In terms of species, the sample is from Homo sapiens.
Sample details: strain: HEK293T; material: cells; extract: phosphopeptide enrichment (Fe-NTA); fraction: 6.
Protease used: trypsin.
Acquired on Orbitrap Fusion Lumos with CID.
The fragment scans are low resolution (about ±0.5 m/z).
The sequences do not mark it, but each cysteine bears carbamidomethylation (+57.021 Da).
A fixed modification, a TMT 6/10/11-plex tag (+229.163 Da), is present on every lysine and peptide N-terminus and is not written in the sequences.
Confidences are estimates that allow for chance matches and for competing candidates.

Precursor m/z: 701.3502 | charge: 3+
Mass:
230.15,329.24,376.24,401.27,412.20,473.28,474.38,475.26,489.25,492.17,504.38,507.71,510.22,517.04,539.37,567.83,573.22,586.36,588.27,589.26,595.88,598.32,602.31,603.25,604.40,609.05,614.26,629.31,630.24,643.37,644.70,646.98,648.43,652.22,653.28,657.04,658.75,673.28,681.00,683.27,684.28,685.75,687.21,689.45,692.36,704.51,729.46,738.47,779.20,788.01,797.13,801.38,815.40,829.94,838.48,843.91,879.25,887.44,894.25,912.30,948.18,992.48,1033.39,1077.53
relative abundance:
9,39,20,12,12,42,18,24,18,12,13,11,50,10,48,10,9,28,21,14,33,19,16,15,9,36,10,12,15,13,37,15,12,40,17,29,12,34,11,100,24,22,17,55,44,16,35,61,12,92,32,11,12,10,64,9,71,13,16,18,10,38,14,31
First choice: VLFDPFELDTSVT[Phospho]PGR
Probability correct: 0.75
Other candidates: VLFDPFELDTS[Phospho]VTPGR (confidence 0.15)
Protein: Periodic tryptophan protein 2 homolog (PWP2, Q15269) | Position in protein: 734-749 | Species: Homo sapiens | Precursor neutral mass: 2101.029 Da
Explained peaks (first sequence):
788.01  b12-H2O++
838.48  b13-H3PO4++ or y15-H3PO4++
738.47  b11-H2O++
510.22  y4
329.24  y3 or b1
609.05  y5
595.88  b8++
797.13  b12++ or y7
1077.53  b7
598.32  y6-H3PO4
912.30  y8
602.31  y11-H3PO4++
887.44  y15++ or b13++
492.17  y4-H2O
412.20  y4-H3PO4
801.38  b5